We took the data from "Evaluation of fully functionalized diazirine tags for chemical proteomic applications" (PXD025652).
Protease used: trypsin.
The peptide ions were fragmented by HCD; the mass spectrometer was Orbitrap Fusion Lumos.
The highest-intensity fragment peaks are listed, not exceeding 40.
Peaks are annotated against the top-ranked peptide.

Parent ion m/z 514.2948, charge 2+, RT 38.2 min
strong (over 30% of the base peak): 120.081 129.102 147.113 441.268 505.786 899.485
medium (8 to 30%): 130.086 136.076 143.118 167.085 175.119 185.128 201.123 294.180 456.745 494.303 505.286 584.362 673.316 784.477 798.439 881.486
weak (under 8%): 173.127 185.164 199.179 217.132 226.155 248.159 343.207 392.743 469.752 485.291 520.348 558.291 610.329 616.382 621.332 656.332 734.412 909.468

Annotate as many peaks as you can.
{"120.081": "immonium F", "129.102": "y1-H2O+", "130.086": "y1-NH3+", "136.076": "immonium Y", "147.113": "y1+", "294.180": "y2+", "505.286": "prec-H2O++", "505.786": "prec-NH3++", "520.348": "y4+", "734.412": "b6+", "798.439": "y6+", "899.485": "y7+"}

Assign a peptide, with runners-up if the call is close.
1. KTYDLLFK	very high, 99%

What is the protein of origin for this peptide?
Ras-related protein Rab-10 (RAB10, P61026), residues 4 to 11.

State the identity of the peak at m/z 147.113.
Peak m/z 147.113 -> y1+: the last residue (K), charge 1+.

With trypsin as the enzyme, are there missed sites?
1; cleavage was missed after K1.

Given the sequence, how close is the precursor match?
The m/z calculates to 514.2948, so the error is +0.1 ppm.